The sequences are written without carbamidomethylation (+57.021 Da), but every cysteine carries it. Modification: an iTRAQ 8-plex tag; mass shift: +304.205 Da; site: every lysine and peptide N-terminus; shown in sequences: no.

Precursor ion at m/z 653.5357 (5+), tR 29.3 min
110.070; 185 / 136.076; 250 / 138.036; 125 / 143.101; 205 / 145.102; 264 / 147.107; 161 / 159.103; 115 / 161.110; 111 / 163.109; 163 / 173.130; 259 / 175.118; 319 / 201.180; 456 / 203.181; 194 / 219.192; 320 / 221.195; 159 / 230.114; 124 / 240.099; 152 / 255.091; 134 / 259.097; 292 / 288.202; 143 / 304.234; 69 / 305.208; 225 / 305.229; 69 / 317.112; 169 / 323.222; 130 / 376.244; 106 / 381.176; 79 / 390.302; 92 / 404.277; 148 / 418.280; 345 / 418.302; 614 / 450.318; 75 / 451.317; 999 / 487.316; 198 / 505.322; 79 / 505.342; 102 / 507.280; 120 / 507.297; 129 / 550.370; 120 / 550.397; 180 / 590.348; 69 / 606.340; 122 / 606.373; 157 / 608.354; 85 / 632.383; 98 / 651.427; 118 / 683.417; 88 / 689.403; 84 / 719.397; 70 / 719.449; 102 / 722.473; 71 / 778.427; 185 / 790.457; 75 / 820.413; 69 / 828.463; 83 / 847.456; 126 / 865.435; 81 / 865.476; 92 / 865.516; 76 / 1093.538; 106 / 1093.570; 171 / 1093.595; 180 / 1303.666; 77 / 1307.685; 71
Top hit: LSTGDSLDMTQQDESSIISNDATVK (fairly high)
PTMs: only the fixed ones | Elemental formula: C121[13C]14H227N35[15N]2O53S | Precursor mass error: +2.6 ppm | Share of listed intensity explained: 30% | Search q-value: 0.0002 | Neutral mass: 3262.642 Da
Fragment matches:
451.317 y1
418.302 b1
487.316 b2-H2O
778.427 b5
550.397 y2
1093.570 b8
317.112 internal-SND
606.373 b3
847.456 b6-H2O
651.427 y3
390.302 a1
505.322 b2
722.473 y4

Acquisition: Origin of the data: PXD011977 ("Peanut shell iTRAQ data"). Taxon: Arachis hypogaea. Enzyme: trypsin. Recorded on TripleTOF 5600.